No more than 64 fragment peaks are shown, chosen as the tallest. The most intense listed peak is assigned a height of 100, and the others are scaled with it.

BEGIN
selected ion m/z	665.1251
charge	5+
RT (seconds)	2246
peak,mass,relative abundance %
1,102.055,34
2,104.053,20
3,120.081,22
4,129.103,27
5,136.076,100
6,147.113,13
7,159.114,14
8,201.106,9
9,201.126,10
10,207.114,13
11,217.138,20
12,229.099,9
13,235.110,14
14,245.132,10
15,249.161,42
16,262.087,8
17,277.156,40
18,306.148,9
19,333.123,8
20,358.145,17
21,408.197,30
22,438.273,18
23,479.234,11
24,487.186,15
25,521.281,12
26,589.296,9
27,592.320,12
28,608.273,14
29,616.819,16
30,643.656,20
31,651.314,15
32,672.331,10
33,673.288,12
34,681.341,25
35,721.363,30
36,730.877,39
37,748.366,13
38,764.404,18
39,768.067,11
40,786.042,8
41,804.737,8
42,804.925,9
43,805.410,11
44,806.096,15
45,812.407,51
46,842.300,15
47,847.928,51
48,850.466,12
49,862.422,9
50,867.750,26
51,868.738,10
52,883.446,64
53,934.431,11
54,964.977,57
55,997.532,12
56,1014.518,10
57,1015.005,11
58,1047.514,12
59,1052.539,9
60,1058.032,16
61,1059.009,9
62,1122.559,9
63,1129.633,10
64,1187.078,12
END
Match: LYMIAEPMEESVYAAYVEGKLHDEDYKK
ID confidence: firm, 99%
Molecular formula: C150H225N33O48S2
Calculated mass: 3320.5621 Da
Backbone bonds with an ion: 20 of 27
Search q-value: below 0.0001
Protein's organism: Methanococcus maripaludis
Precursor neutral mass: 3320.589 Da
Annotated peaks: 102.055 (imm E) | 104.053 (imm M) | 129.103 (y1-H2O) | 136.076 (imm Y) | 147.113 (y1) | 207.114 (internal-YA-CO) | 217.138 (internal-MI-CO) | 235.110 (internal-YA) | 245.132 (internal-MI) | 249.161 (a2) | 277.156 (b2) | 306.148 (internal-YAA) | 358.145 (internal-EPM) | 408.197 (b3) | 438.273 (y3) | 479.234 (internal-YMIA) | 487.186 (internal-EPME) | 521.281 (b4) | 589.296 (y15^3+) | 592.320 (b5) | 616.819 (y10^2+) | 643.656 (y16^3+) | 672.331 (y11-H2O^2+) | 673.288 (internal-PMEESV) | 681.341 (y11^2+) | 721.363 (b6) | 730.877 (y12^2+) | 812.407 (y13^2+) | 847.928 (y14^2+) | 867.750 (y22^3+) | 883.446 (y15^2+) | 934.431 (y7) | 964.977 (y16^2+) | 1014.518 (y17^2+) | 1047.514 (y8) | 1058.032 (y18^2+) | 1122.559 (y19^2+) | 1187.078 (y20^2+)

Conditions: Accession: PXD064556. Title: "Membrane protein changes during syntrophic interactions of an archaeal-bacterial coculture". The study covers Nitratidesulfovibrio vulgaris str. Hildenborough and Methanococcus maripaludis S2. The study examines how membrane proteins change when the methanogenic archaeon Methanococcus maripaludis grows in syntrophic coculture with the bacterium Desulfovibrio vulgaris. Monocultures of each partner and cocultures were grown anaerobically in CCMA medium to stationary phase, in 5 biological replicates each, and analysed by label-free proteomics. Digest: trypsin. Data were collected with HCD fragmentation on Orbitrap Exploris 480.